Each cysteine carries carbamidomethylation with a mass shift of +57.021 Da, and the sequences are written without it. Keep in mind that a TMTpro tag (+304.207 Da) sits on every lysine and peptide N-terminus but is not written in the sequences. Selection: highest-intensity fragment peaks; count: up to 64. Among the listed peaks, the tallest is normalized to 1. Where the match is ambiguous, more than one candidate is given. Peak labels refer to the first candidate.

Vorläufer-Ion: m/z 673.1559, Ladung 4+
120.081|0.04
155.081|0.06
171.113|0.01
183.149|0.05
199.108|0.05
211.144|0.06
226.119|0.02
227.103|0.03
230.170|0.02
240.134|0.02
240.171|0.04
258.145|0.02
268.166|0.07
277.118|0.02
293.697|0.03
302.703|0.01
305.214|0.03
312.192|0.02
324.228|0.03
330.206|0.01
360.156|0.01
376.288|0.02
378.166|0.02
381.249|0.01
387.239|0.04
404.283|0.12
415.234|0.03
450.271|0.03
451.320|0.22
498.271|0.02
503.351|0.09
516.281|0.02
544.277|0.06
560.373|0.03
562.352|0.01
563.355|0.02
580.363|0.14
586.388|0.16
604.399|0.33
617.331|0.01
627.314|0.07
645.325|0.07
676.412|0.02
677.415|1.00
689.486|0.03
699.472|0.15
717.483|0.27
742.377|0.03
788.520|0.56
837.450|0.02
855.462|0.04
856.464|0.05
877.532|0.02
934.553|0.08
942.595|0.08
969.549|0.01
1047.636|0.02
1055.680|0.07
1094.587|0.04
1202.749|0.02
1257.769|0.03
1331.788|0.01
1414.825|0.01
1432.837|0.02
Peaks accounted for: 451.320 [y1 +K] | 580.363 [y2 +E] | 677.415 [y3 +P] | 877.532 [y5 +SL] | 934.553 [y6 +G] | 1047.636 [y7 +L] | 1257.769 [y9 +PL] | 404.283 [b1 +V] | 503.351 [b2 +V] | 604.399 [b3 +T] | 717.483 [b4 +I] | 788.520 [b5 +A] | 942.595 [b7 +PG] | 1055.680 [b8 +L] | 1202.749 [b9 +F] | 1331.788 [b10 +E] | 1432.837 [b11 +T] | 562.352 [y2-H2O] | 330.206 [y3-H2O^2] | 387.239 [y4-NH3^2] | 586.388 [b3-H2O] | 699.472 [b4-H2O] | 1414.825 [b11-H2O] | 376.288 [a1] | 689.486 [a4] | 155.081 [PG internal] | 171.113 [GL internal] | 183.149 [PL-CO internal] | 199.108 [TP internal] | 211.144 [PL internal] | 226.119 [APG internal] | 227.103 [PE internal] | 240.134 [LGS-H2O internal] | 258.145 [LGS internal] | 268.166 [PGL internal] | 277.118 [FE internal] | 312.192 [TPL internal] | 324.228 [PLL internal] | 360.156 [FET-H2O internal] | 378.166 [FET internal] | 381.249 [PLLG internal] | 415.234 [PGLF internal] | 544.277 [PGLFE internal] | 645.325 [PGLFET internal] | 120.081 [imm. F] | 305.214 [whole tag]
Candidates, best first: {"VVTIAPGLFETPLLGSLPEK": 0.99}
Modified residues: only the fixed ones; Formula: C114[13C]14H211N23[15N]4O34; Cleavages seen: 16 of 19; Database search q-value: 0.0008; From protein: 3-hydroxyacyl-CoA dehydrogenase type-2 (HSD17B10, A0A9F2KV53); Residues: 193-212; Neutral mass: 2688.594 Da

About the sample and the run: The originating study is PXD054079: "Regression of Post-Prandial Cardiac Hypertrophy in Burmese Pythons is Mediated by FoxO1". The sample derives from Python bivittatus. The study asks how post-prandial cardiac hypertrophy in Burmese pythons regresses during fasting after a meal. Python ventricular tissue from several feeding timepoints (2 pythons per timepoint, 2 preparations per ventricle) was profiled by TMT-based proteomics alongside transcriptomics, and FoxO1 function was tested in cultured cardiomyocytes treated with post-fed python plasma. Conditions of this sample: material: heart ventricle tissue; mixed: pooled feeding timepoints (TMT multiplex). The protease here was trypsin. These spectra were measured on Q Exactive HF-X. Fragment peaks have been charge-reduced to 1+ wherever their charge could be determined.